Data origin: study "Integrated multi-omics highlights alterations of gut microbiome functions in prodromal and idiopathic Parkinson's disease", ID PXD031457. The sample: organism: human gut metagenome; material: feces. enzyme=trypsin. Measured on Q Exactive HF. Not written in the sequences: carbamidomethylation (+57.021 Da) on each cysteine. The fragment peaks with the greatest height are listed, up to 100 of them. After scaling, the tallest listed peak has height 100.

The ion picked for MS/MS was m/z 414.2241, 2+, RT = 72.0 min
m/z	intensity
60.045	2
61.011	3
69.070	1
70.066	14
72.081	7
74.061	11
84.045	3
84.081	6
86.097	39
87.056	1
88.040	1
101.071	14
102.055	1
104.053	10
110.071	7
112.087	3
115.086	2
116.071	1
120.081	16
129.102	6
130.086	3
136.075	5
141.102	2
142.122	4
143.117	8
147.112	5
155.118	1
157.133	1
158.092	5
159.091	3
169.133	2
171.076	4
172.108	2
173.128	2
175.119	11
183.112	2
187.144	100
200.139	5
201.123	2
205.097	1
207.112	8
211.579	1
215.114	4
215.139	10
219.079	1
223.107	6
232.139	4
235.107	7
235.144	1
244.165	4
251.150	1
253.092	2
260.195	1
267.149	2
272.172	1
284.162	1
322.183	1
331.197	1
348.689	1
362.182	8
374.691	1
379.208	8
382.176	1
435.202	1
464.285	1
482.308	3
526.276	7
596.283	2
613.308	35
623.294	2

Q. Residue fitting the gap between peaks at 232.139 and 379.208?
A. Peak-to-peak difference 147.069; matches phenylalanine (F), residue mass 147.068.

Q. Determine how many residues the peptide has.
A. Length: 7 residues.

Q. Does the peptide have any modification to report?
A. Negative.

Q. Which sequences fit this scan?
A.
* TLSFFGR, almost certain, 99%

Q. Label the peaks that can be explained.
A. {"175.119": "y_1", "232.139": "y_2", "379.208": "y_3", "526.276": "y_4", "613.308": "y_5", "215.139": "b_2", "158.092": "y_1-NH3", "215.114": "y_2-NH3", "362.182": "y_3-NH3", "596.283": "y_5-NH3", "284.162": "b_3-H2O", "74.061": "a_1", "187.144": "a_2", "173.128": "int LS-CO", "183.112": "int LS-H2O", "201.123": "int LS", "205.097": "int FG", "207.112": "int SF-CO", "235.107": "int SF", "382.176": "int SFF", "60.045": "immonium S", "86.097": "immonium L/I", "112.087": "immonium R-NH3", "120.081": "immonium F"}

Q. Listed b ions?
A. b2.

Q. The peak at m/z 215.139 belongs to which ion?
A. m/z 215.139 corresponds to b_2, i.e. the first 2 residues (TL), charge 1+.

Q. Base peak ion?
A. m/z 187.144 is identified as a_2, representing the first 2 residues (TL), charge 1+, minus CO.

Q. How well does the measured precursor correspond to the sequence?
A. Theoretical m/z 414.2241; mass error -0.1 ppm.